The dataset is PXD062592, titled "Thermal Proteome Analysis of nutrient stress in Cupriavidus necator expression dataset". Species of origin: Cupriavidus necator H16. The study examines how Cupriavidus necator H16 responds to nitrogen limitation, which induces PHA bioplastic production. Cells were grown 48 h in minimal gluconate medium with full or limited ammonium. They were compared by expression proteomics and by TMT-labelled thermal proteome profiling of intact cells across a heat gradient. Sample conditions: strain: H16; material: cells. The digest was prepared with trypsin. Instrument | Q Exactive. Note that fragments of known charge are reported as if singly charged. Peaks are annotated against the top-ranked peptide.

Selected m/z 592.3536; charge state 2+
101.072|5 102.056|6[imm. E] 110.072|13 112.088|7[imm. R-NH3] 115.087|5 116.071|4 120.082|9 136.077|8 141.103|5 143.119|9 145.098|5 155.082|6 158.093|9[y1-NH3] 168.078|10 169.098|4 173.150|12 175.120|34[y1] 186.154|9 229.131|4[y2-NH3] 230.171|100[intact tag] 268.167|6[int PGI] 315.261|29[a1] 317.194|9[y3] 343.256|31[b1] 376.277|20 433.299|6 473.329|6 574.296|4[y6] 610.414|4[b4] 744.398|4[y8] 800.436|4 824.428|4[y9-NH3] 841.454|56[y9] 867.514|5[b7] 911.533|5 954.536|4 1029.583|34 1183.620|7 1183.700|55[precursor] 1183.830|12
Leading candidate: [+229.1629]-LPGIAGEAAR (very high, 99%)
Modified residues: a TMT 6/10/11-plex tag on the N-terminus | Monoisotopic mass: 1182.6924 Da | Taxon: Cupriavidus necator | Measured neutral mass: 1182.693 Da